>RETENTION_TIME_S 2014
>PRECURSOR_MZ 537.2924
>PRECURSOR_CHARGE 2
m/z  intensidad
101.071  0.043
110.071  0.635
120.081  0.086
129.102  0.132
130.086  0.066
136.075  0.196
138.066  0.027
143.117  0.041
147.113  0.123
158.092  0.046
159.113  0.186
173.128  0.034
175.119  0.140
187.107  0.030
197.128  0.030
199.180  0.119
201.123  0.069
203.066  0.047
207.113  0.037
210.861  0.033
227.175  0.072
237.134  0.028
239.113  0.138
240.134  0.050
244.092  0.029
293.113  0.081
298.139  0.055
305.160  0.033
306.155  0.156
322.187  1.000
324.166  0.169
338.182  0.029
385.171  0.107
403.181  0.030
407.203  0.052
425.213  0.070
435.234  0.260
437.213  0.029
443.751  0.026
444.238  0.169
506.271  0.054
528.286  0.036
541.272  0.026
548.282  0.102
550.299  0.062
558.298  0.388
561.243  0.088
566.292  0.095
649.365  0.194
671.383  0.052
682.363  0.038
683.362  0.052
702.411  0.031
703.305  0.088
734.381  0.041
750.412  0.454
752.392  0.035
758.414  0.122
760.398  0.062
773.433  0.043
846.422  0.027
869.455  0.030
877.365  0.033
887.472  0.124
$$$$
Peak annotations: 110.07 -> immonium H; 120.08 -> immonium F; 158.09 -> y1-NH3+; 159.11 -> a2+; 173.13 -> int. TV-CO; 175.12 -> y1+; 187.11 -> b2+; 201.12 -> int. TV; 237.13 -> int. VH; 239.11 -> int. HT; 305.16 -> y2-NH3+; 306.16 -> b3-H2O+; 322.19 -> y2+; 324.17 -> b3+; 338.18 -> int. VHT; 407.20 -> b4-H2O+; 425.21 -> b4+; 435.23 -> y7-H2O++; 437.21 -> y3+; 444.24 -> y7++; 506.27 -> b5-H2O+; 528.29 -> precursor-H2O++; 550.30 -> y4+; 649.37 -> y5+; 734.38 -> b7-H2O+; 750.41 -> y6+; 752.39 -> b7+; 869.46 -> y7-H2O+; 887.47 -> y7+
Best match: SVHTVIDFR [99%]
Modifications: none | Monoisotopic mass: 1072.5665 Da | Intensity explained: 63% | Backbone bonds with an ion: 7 of 8 | Source protein: Adseverin-like (LOC116296709, A0A6P8I6H3) | Residues: 385-393 | Precursor neutral mass: 1072.570 Da | Residues whose order the peaks leave open: S1-V2

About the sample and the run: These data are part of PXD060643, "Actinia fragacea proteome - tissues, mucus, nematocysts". The sample is from Actinia fragacea. Proteome survey of the sea anemone Actinia fragacea, comparing the venomous nematocyst extract with four tissues (acrorhagi, tentacles, mesenteric filaments, column) and mucus secretion. Nematocysts were isolated from pooled tentacles of specimen batches, and tissues and mucus were dissected from three specimens, to catalogue toxins, antimicrobial peptides and other bioactive proteins. Proteins were subjected to digestion with trypsin. The mass spectrometer was Q Exactive HF.